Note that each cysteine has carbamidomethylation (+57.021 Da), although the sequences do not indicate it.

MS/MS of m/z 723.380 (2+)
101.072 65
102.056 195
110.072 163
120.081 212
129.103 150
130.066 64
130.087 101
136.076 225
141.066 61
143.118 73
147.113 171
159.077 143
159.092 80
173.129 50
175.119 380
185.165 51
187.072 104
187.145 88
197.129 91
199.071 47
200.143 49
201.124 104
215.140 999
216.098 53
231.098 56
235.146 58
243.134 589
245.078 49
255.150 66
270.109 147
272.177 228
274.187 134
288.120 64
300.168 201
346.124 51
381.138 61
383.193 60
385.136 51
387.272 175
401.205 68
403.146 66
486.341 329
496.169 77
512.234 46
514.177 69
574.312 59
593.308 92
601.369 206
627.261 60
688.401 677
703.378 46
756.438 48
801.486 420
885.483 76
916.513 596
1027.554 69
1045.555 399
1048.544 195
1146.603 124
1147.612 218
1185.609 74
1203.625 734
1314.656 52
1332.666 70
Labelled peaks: 102.056 = Imm-E; 141.066 = int. GT-H2O; 159.077 = int. GT; 173.129 = int. LS-CO; 175.119 = y1; 187.072 = int. EG; 201.124 = int. LS; 215.140 = a2; 231.098 = int. TE; 243.134 = b2; 245.078 = int. ED; 270.109 = int. EGT-H2O; 274.187 = y2; 288.120 = int. EGT; 346.124 = int. TED; 383.193 = b4-H2O; 387.272 = y3; 401.205 = b4; 403.146 = int. GTED; 486.341 = y4; 512.234 = b5-H2O; 593.308 = y11-H2O²⁺; 601.369 = y5; 627.261 = b6-H2O; 688.401 = y6; 801.486 = y7; 916.513 = y8; 1027.554 = y9-H2O; 1045.555 = y9; 1146.603 = y10; 1185.609 = y11-H2O; 1203.625 = y11; 1314.656 = y12-H2O; 1332.666 = y12
Sequence: LEGTEDLSDVLVR, firm, 99%
Theoretical neutral mass: 1444.7409 Da
Bonds covered: 12 of 12
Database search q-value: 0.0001
Protein match: Condensin complex subunit 2 (NCAPH, Q15003)
Species: Homo sapiens
Order not fixed by the main ion series: none

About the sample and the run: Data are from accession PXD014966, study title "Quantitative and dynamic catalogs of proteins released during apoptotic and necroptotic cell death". organism=Homo sapiens. The sample: time: 7 h; method: label-free. The proteins had been digested by trypsin. Peptide fragmentation: HCD.